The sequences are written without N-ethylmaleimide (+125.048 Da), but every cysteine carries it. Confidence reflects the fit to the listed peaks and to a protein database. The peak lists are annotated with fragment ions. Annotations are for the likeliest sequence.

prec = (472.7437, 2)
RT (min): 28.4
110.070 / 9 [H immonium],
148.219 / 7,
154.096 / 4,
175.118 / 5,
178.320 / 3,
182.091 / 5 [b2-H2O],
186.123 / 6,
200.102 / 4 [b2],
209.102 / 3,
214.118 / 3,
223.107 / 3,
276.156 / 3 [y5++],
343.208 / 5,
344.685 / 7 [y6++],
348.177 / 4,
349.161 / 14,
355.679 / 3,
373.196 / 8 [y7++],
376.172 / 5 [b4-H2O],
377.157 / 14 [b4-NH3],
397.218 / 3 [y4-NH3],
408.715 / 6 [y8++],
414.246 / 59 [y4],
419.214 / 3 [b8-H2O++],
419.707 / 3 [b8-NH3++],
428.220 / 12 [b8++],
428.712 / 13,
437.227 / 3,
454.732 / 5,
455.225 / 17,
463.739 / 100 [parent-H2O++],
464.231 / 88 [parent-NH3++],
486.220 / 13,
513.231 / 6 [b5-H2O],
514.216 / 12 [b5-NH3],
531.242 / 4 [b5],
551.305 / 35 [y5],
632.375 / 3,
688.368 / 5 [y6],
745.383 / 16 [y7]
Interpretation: QAGHHPARA
Probability correct: 99%
Mods: none | Calculated mass: 943.4736 Da | Precursor mass error: -0.8 ppm | Explained intensity: 78% | Cleavages seen: 6 of 8 | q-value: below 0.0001 | Precursor neutral mass: 943.473 Da | Order not shown by the fragments: P6-R8

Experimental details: The study covers Yarrowia lipolytica and Rhodotorula toruloides. The sample: strain: IFO0880; material: cells; method: label-free data-dependent acquisition, Orbitrap Fusion Lumos. The peptides come from proteins digested with trypsin. Fragmentation = HCD.